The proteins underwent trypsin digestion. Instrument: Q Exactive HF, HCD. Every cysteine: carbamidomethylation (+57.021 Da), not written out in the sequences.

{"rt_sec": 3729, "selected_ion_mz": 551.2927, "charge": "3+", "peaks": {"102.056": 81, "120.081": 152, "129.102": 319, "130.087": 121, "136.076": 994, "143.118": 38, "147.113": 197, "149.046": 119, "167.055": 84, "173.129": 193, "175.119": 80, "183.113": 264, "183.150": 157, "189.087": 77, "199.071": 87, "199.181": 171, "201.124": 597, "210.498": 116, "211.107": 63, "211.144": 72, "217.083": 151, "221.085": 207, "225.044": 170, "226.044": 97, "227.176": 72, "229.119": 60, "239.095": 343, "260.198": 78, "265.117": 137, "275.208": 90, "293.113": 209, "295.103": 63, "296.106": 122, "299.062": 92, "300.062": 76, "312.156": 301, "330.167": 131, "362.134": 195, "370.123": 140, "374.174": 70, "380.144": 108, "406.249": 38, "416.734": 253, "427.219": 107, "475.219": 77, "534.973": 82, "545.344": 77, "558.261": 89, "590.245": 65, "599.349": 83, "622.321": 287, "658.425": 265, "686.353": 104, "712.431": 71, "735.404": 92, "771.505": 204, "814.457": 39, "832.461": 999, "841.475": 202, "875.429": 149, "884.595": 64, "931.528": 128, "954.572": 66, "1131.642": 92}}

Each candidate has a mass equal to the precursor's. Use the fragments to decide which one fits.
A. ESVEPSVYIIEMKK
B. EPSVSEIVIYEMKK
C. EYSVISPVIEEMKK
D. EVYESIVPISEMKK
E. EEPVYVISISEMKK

Pick D, EVYESIVPISEMKK. Ion types: b and y; matched: 4 for A, 3 for B, 5 for C, 10 for D and 5 for E.

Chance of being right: 99%
Fragment annotation: a1 at 102.056; y1-H2O at 129.102; y1-NH3 at 130.087; Y immonium at 136.076; y1 at 147.113; internal-PI-CO at 183.150; internal-ES-CO at 189.087; internal-ES-H2O at 199.071; a2 at 201.124; b2-H2O at 211.107; internal-PI at 211.144; internal-ES at 217.083; b2 at 229.119; internal-YE-CO at 265.117; y2 at 275.208; internal-YE at 293.113; internal-ESI-H2O at 312.156; internal-ESI at 330.167; internal-YES-H2O at 362.134; b3-H2O at 374.174; internal-YES at 380.144; y3 at 406.249; y7 2+ at 416.734; internal-PISE at 427.219; internal-PISEM at 558.261; b5-H2O at 590.245; y5 at 622.321; internal-PISEMK at 686.353; y6 at 735.404; y7-H2O at 814.457; y7 at 832.461; y8 at 931.528; y10 at 1131.642